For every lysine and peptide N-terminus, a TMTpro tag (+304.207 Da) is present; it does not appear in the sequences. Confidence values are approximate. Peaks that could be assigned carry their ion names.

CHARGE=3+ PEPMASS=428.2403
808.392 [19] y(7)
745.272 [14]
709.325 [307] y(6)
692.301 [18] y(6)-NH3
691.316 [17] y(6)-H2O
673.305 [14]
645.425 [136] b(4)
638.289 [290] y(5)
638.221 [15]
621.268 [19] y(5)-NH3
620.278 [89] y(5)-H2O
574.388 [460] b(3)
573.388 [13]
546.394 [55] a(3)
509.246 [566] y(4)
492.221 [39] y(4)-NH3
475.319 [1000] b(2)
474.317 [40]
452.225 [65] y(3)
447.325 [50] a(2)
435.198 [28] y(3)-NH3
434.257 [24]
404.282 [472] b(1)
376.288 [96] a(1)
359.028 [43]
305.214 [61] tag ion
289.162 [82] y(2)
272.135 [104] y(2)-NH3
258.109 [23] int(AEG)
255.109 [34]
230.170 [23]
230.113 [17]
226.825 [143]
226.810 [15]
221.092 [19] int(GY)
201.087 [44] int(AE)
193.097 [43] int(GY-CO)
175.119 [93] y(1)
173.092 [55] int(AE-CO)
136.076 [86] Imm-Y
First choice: VAVAEGYNR
How sure: 99%
Molecular formula: C50[13C]7H92N14[15N]2O17; Theoretical neutral mass: 1281.7002 Da; Precursor error: -0.9 ppm; Cleavages seen: 8 of 8; Neutral mass: 1281.699 Da; Stretches of unproven order: none

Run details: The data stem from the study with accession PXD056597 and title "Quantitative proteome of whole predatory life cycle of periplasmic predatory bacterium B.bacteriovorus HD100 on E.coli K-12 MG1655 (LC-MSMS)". Sample from Bdellovibrio bacteriovorus HD100. Recorded for this sample: strain: HD100 and K-12 MG1655; material: cell pellet; genotype: wild type; medium: Ca/HEPES buffer. Digestion enzyme: trypsin. Measured on Orbitrap Fusion Lumos.